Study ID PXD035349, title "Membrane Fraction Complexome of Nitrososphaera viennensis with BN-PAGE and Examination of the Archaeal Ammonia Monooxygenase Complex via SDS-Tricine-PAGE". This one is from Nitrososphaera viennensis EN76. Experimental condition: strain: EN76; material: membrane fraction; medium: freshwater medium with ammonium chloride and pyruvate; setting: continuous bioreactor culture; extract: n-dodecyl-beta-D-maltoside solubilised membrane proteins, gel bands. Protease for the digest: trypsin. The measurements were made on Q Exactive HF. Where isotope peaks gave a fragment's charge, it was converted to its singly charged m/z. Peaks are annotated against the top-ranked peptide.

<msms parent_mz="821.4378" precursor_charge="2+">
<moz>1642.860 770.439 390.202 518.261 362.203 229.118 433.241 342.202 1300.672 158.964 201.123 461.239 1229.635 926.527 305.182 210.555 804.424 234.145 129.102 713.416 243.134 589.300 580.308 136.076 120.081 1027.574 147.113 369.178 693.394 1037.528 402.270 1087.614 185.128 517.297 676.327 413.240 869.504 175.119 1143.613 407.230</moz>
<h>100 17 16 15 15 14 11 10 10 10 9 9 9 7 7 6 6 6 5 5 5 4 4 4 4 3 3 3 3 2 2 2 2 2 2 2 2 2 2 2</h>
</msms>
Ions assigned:
y1 +K 147.113
y4 +AAL 402.270
y5 +D 517.297
y7 +PV 713.416
y8 +G 770.439
y9 +V 869.504
y10 +G 926.527
y11 +T 1027.574
y13 +SD 1229.635
y14 +A 1300.672
b2 +DL 229.118
b3 +I 342.202
b4 +A 413.240
y1-H2O 129.102
a2 201.123
GPVD internal 369.178
Likeliest peptide: DLIASDTGVGPVDAALK, probability 99%
Modifications: none
Chemical formula: C71H120N18O26
Calculated mass: 1640.8621 Da
Matched intensity: 30%
Protein: 2-isopropylmalate synthase (leuA, A0A060HHN8)
Protein positions: 408-424
Species: Nitrososphaera viennensis
Residues the ladder does not order: D1-L2, S5-D6, P11-V12, A14-L16